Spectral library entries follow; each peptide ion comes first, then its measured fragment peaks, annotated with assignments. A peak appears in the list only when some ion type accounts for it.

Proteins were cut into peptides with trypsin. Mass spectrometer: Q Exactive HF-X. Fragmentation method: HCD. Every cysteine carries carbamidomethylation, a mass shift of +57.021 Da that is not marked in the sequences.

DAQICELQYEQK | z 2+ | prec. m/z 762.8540
129.103, 65 "y1-H2O+";
130.087, 29 "y1-NH3+";
136.076, 42 "Y immonium";
147.113, 43 "y1+";
159.076, 39 "a2+";
187.072, 56 "b2+";
200.105, 16 "AQ internal";
258.145, 25 "y2-NH3+";
275.171, 15 "y2+";
315.130, 100 "b3+";
386.206, 18 "y3-H2O+";
567.277, 45 "y4+";
695.336, 23 "y5+";
937.459, 28 "y7+";
1097.498, 82 "y8+";
1210.573, 33 "y9+";
1211.579, 35 "y9+ isotope"
Match confidence: secure, 99%